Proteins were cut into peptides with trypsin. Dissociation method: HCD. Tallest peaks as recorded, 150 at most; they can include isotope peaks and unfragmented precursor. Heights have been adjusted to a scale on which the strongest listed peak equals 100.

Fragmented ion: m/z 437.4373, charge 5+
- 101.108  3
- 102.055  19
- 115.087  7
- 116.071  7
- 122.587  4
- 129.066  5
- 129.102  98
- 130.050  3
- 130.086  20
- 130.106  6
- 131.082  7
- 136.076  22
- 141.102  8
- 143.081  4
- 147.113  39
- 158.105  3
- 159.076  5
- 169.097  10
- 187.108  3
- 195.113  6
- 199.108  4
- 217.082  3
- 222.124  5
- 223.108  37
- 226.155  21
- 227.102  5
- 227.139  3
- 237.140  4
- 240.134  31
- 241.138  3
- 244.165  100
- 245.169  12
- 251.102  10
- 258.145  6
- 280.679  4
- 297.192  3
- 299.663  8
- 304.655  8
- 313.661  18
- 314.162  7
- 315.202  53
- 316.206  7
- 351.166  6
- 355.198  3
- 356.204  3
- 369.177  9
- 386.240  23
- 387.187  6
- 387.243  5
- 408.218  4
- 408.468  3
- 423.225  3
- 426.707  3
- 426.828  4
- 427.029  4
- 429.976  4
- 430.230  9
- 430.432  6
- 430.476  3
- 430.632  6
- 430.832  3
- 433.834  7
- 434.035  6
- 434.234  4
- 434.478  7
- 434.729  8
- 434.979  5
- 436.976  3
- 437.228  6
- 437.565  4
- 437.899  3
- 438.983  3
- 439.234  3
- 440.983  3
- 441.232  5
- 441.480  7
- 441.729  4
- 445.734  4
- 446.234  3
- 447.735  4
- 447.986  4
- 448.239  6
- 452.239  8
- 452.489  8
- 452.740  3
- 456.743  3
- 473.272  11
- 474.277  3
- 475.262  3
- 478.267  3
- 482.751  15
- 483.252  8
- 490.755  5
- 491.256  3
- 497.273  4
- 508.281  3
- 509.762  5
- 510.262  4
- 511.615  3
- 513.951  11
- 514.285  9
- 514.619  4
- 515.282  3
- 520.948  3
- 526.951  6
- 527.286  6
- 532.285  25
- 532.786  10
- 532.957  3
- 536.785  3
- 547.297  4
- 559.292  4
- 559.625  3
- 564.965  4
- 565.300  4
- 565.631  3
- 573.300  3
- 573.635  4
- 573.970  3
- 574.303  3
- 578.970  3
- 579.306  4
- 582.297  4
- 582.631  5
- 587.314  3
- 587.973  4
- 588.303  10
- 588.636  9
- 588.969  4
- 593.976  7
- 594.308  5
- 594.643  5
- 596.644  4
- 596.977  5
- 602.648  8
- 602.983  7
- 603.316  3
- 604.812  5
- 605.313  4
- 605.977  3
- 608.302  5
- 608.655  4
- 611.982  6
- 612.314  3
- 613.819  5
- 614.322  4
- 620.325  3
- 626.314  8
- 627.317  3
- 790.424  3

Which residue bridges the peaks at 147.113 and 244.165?
The distance between the peaks is 97.052, which fits the residue mass of proline (P), 97.053.

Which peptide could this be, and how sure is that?
1. EKEKEPEKLDKLENSAAPK - almost certain

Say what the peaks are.
imm K at 101.108, a1 at 102.055, AA-CO internal at 115.087, y2++ at 122.587, y1-H2O at 129.102, y1-NH3 at 130.086, y1-H2O isotope at 130.106, SA-CO internal at 131.082, AP-CO internal at 141.102, AA internal at 143.081, y1 at 147.113, y3++ at 158.105, SA internal at 159.076, AP internal at 169.097, EP-CO internal at 199.108, y2-H2O at 226.155, EP internal at 227.102, y2-NH3 at 227.139, y5++ at 237.140, b2-H2O at 240.134, b2-H2O isotope at 241.138, y2 at 244.165, y2 isotope at 245.169, b2 at 258.145, y3-H2O at 297.192, b5-H2O++ at 313.661, b5-H2O++ isotope at 314.162, y3 at 315.202, y3 isotope at 316.206, KEP internal at 355.198, b3-H2O at 369.177, y4 at 386.240, b3 at 387.187, y4 isotope at 387.243, b7-H2O++ at 426.707, parent-H2O^5 at 433.834, parent-NH3^5 at 434.035, parent-NH3^5 isotope at 434.234, y5 at 473.272, y5 isotope at 474.277, b8-H2O++ at 490.755, b8-H2O++ isotope at 491.256, b4-H2O at 497.273, y14+++ at 513.951, y14+++ isotope at 514.285, y14+++ 2nd isotope at 514.619, b4 at 515.282, b13+++ at 532.957, y10++ at 536.785, b9-H2O++ at 547.297, y6 at 587.314, b10-H2O++ at 604.812, b10-H2O++ isotope at 605.313, b10++ at 613.819, b10++ isotope at 614.322, b5-H2O at 626.314, b5-H2O isotope at 627.317

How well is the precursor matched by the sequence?
Error +0.9 ppm vs. calculated m/z 437.4369.

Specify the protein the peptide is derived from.
Splicing factor 3B subunit 2 (SF3B2, Q13435), residues 402 to 420.

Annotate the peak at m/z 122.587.
The peak at m/z 122.587 is assigned to y2++, which represents the last 2 residues (PK), charge 2+.

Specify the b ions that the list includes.
b2, b3, b4, b10 and b13.